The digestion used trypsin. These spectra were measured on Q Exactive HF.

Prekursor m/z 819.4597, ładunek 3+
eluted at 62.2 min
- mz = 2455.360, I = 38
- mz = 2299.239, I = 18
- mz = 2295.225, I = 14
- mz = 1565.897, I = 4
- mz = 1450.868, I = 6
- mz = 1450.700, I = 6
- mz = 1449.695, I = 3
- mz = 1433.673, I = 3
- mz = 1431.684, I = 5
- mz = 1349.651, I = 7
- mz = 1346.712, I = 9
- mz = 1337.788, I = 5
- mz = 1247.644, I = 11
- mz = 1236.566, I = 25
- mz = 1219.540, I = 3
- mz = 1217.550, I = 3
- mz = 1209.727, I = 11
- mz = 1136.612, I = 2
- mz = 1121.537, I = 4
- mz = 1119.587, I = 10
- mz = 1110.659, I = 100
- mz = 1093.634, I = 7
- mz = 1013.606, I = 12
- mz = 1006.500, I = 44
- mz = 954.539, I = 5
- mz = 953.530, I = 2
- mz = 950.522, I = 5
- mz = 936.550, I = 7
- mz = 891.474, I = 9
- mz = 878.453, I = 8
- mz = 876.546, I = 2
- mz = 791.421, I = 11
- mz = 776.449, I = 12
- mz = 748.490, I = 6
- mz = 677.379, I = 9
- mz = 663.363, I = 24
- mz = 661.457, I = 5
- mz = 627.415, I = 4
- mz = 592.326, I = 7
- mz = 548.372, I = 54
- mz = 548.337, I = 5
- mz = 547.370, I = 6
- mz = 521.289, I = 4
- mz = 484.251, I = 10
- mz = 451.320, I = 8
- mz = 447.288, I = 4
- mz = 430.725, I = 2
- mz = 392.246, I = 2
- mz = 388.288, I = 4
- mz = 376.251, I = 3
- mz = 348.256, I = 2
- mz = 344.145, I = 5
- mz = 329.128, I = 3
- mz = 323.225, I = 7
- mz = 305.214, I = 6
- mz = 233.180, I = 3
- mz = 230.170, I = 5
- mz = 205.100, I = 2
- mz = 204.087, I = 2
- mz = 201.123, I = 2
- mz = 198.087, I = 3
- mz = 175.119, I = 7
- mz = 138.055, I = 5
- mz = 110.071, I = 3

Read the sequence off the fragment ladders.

The neutral mass calculated from the precursor m/z 819.4597 and charge 3+ is 2455.357 Da.

We read the y series from the C-terminus, starting from water plus a proton (19.018):
y1 175.119: +156.101 = R
y 484.251: +309.132 = an unresolved gap
y 1013.606: +529.355 = maybe K(+304.21) + P; order not shown
y 1110.659: +97.053 = P
y 1209.727: +99.068 = V
y 1337.788: +128.061 = Q
y 1450.868: +113.080 = L/I
y 1565.897: +115.029 = D
The whole peptide (MH+) lies 890.47 above the last y ion, matching an unresolved gap

b ladder (N-terminus first), start = proton (1.007):
b1 392.246: +391.239 = S with the terminal +304.21
b2 521.289: +129.043 = E
b3 592.326: +71.037 = A
b4 663.363: +71.037 = A
b5 776.449: +113.086 = L/I
b6 891.474: +115.025 = D
b7 1006.500: +115.026 = D
b8 1119.587: +113.087 = L/I
b9 1247.644: +128.057 = Q
b10 1346.712: +99.068 = V

From these steps alone: (tmtpro)-SEAALDDLQVP[529.355 Da][309.132 Da]R. I and L are not distinguished.

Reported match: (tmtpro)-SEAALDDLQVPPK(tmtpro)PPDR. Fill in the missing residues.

PK(tmtpro) weighs 529.355, for the gap of 529.355.
PPD weighs 309.132, for the gap of 309.132.
Its calculated mass is 2455.357 Da, and the precursor gives 2455.357.

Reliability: secure
Assignments: 175.119 [y1], 305.214 [intact tag], 344.145 [int LDD], 392.246 [b1], 484.251 [y4], 521.289 [b2], 592.326 [b3], 627.415 [int PPK(tmtpro)], 663.363 [b4], 776.449 [b5], 891.474 [b6], 936.550 [int PPK(tmtpro)PPD], 1006.500 [b7], 1013.606 [y6], 1093.634 [y7-NH3], 1110.659 [y7], 1119.587 [b8], 1209.727 [y8], 1247.644 [b9], 1337.788 [y9], 1346.712 [b10], 1450.868 [y10], 1565.897 [y11]